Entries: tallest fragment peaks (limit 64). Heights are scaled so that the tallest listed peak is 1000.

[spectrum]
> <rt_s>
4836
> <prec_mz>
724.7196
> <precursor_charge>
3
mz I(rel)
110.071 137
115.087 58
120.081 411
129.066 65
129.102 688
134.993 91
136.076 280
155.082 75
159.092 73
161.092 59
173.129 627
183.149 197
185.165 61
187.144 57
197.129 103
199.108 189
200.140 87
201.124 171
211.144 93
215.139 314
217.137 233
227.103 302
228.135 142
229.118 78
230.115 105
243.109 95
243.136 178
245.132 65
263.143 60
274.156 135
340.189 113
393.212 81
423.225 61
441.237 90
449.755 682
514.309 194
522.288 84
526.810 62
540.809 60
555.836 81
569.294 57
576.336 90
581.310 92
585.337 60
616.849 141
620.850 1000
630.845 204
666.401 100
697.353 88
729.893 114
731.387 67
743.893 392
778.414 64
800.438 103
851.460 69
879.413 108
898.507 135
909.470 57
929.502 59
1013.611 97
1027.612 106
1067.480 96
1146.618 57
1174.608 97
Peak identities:
imm(F)	120.081
a2	215.139
b2	243.136
y2-H2O	245.132
y2	263.143
y9^2	514.309
y13^2	731.387
y9	1027.612
Best candidate: ELINQLDGFDPRGNIKVLM
Est. probability: 0.60
Observed mass: 2171.137 Da

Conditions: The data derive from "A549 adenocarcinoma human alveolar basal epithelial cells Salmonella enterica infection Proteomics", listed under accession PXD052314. Species in the dataset: Escherichia coli and Homo sapiens. Conditions of this sample: strain: A549; material: cells. The peptides were measured without protease digestion. MS instrument: Orbitrap Exploris 480 | fragmentation: HCD.